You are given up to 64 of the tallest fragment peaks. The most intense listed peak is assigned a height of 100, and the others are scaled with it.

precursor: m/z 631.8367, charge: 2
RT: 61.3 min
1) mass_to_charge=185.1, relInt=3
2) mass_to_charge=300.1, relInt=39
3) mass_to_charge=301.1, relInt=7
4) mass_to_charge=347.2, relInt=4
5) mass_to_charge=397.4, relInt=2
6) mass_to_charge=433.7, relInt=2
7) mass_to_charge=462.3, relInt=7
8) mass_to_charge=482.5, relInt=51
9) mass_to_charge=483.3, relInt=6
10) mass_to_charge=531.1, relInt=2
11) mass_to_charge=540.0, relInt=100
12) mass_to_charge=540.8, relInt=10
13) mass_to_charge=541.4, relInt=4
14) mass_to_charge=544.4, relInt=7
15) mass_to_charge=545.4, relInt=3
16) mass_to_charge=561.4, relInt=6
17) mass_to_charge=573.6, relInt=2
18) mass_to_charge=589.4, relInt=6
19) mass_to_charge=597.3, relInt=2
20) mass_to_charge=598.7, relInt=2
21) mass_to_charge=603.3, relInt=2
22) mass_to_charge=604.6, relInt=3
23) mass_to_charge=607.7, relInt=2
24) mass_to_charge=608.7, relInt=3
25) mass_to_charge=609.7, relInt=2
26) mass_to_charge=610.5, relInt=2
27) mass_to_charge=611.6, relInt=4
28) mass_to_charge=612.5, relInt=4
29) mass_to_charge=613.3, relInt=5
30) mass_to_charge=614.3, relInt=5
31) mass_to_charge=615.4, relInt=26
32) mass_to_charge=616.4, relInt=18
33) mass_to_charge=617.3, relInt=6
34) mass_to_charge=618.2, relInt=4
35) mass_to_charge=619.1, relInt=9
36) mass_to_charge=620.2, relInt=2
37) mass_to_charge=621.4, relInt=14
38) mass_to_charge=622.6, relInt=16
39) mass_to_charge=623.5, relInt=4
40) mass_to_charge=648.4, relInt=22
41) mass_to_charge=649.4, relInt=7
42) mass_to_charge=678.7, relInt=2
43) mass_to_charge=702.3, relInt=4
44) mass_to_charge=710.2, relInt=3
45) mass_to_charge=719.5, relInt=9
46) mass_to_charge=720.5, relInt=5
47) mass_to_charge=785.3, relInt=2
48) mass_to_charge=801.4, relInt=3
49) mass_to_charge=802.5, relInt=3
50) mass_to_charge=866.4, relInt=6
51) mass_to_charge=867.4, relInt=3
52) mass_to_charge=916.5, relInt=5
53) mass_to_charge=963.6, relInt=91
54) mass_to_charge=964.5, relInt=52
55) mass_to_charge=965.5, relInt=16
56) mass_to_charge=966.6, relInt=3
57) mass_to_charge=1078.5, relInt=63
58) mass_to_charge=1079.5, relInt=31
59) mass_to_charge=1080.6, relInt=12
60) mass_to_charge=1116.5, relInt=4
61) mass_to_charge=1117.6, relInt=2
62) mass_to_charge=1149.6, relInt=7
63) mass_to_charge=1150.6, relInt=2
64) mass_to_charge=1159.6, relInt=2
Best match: IADPFASVDSIK (0.99)
Mods: none | Calculated monoisotopic mass: 1261.6554 Da | Precursor mass error: +2.7 ppm | Share of listed intensity explained: 75% | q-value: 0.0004 | Measured neutral mass: 1261.659 Da | Order taken from the database: S10-I11
Marked peaks:
mz,ion
185.1,b2
300.1,b3
347.2,y3
397.4,b4
433.7,y8^2
462.3,y4
482.5,y9^2
540.0,y10^2
561.4,y5
597.3,b6-H2O
615.4,b6
622.6,parent-H2O^2
648.4,y6
649.4,y6 M+1
719.5,y7
801.4,b8
866.4,y8
867.4,y8 M+1
916.5,b9
963.6,y9
964.5,y9 M+1
1078.5,y10
1079.5,y10 M+1
1116.5,b11
1117.6,b11 M+1
1149.6,y11
1150.6,y11 M+1

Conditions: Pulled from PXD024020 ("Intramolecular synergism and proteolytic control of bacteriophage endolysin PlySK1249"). The study's record names Streptococcus agalactiae FSL S3-026 and Streptococcus dysgalactiae subsp. equisimilis SK1249. Digestion of the proteins employed trypsin. Fragment tolerance: 0.5 m/z.